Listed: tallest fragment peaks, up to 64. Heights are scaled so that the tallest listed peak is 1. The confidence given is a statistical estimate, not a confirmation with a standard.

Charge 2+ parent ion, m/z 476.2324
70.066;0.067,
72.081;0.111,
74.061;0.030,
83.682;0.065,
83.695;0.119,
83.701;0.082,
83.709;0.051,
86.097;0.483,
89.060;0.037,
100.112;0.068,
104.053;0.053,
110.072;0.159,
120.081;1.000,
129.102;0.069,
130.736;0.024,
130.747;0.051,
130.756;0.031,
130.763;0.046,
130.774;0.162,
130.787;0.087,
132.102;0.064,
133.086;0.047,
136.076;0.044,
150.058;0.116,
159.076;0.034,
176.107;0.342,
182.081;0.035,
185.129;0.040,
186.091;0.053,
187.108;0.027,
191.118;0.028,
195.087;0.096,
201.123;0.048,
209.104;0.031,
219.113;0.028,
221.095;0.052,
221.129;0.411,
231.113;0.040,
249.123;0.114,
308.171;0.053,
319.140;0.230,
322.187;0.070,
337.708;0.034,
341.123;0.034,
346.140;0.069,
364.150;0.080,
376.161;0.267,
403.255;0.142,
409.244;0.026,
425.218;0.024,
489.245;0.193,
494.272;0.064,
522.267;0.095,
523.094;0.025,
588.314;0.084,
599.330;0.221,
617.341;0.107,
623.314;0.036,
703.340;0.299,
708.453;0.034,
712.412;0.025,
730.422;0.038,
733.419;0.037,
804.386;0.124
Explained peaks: 182.081 is y1 +Y, 319.140 is y2 +H, 376.161 is y3 +G, 489.245 is y4 +I, 588.314 is y5 +V, 703.340 is y6 +D, 804.386 is y7 +T, 249.123 is b2 +FT, 364.150 is b3 +D, 231.113 is b2-H2O, 346.140 is b3-H2O, 221.129 is a2, 195.087 is internal GH, 308.171 is internal IGH, 72.081 is imm(V), 74.061 is imm(T), 86.097 is imm(L/I), 110.072 is imm(H), 120.081 is imm(F), 136.076 is imm(Y)
Assignment: FTDVIGHY, almost certain
PTMs: none
Chemical formula: C45H62N10O13
Intensity explained: 57%
Bond coverage: 7 of 7
Protein's organism: Homo sapiens
Measured neutral mass: 950.450 Da
Residues the ladder does not order: none

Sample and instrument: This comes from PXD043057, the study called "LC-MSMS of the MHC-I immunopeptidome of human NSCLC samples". Organism of origin: Homo sapiens. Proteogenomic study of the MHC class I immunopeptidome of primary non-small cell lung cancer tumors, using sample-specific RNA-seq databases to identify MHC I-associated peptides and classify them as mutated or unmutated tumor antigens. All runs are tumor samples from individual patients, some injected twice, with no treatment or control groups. Experimental condition: material: lung tumor tissue; clinical group: non-small cell lung carcinoma; extract: MHC class I immunoprecipitation (W6/32), eluted peptides. The experiment did not involve protease digestion of the sample. Instrument: orbitrap.